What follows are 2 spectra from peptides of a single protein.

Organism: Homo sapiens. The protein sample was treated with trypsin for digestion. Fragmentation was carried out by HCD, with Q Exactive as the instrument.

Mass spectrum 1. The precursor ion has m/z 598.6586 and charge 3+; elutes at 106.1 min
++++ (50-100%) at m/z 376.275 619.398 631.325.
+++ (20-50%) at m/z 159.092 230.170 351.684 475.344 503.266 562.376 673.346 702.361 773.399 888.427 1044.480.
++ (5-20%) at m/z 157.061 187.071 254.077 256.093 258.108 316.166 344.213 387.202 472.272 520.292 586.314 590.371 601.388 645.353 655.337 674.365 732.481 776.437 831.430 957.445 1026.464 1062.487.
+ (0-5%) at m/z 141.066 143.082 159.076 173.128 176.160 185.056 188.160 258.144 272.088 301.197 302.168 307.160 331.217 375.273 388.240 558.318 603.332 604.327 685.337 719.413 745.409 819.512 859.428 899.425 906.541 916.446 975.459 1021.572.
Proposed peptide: [TMT6plex]-TGDQAADSSLGSVK[TMT6plex] - almost certain, 99%
Ions assigned: 376.275 = y1, 475.344 = y2, 562.376 = y3, 619.398 = y4, 732.481 = y5, 819.512 = y6, 906.541 = y7, 1021.572 = y8, 331.217 = b1, 388.240 = b2, 503.266 = b3, 631.325 = b4, 702.361 = b5, 773.399 = b6, 888.427 = b7, 975.459 = b8, 1062.487 = b9, 601.388 = y4-H2O, 301.197 = y4-H2O^2+, 685.337 = b5-NH3, 957.445 = b8-H2O, 1044.480 = b9-H2O, 603.332 = a4, 674.365 = a5, 745.409 = a6, 143.082 = internal AA, 159.076 = internal AD-CO, 187.071 = internal AD, 258.108 = internal AAD, 258.144 = internal SLG, 230.170 = tag ion

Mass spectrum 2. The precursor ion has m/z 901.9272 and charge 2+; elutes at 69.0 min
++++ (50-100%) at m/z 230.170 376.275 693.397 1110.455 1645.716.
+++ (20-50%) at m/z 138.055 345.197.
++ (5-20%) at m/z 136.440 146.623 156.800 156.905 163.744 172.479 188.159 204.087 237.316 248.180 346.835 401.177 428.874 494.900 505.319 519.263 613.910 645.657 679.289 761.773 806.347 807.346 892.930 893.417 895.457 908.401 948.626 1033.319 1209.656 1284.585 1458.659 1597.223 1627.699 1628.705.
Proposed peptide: [TMT6plex]-DSSC[Carbamidomethyl]QTSDSTEK[TMT6plex] - almost certain, 99%
Ions assigned: 376.275 = y1, 505.319 = y2, 693.397 = y4, 895.457 = y6, 1284.585 = y9, 1458.659 = y11, 345.197 = b1, 519.263 = b3, 679.289 = b4, 807.346 = b5, 908.401 = b6, 1110.455 = b8, 892.930 = precursor-H2O^2+, 893.417 = precursor-NH3^2+, 230.170 = tag ion

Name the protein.
Breast carcinoma-amplified sequence 1 (BCAS1, O75363).

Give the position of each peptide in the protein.
TGDQAADSSLGSVK (107-120), DSSCQTSDSTEK (468-479).

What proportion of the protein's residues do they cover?
26 out of 584 residues (4%).